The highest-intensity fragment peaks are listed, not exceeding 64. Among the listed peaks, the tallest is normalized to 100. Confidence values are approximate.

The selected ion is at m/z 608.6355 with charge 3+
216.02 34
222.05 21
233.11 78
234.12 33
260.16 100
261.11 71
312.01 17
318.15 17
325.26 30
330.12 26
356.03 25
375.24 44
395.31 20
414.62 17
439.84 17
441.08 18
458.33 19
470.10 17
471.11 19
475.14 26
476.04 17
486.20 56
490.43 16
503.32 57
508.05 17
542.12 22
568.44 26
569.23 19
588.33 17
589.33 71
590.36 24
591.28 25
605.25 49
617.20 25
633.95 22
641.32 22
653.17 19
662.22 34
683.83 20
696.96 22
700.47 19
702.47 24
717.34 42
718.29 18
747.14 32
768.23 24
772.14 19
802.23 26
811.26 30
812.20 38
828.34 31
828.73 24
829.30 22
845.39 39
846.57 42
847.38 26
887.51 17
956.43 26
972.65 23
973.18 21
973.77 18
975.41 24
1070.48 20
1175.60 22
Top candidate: FLGNAFGGSQQQDVDLK (confidence 99%)
PTMs: none; Calculated mass: 1822.8850 Da; Error: -0.2 ppm; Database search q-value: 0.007; Precursor neutral mass: 1822.885 Da
Marked peaks: 233.11 is a2; 260.16 is y2; 318.15 is b3; 375.24 is y3; 486.20 is b5-17; 490.43 is b10^2; 503.32 is b5; 589.33 is y5; 590.36 is y5 13C; 696.96 is y13^2; 717.34 is y6; 718.29 is y6 13C; 828.34 is y7-17; 845.39 is y7; 956.43 is y8-17

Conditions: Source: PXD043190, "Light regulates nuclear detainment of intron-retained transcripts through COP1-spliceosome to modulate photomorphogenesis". Species sampled: Arabidopsis thaliana. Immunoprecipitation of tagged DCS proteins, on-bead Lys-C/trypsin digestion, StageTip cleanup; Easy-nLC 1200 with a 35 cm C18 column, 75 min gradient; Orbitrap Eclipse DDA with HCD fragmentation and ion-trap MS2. Enzyme used for proteolysis: trypsin. Fragmentation | HCD. The fragment scans are low resolution (about ±0.5 m/z).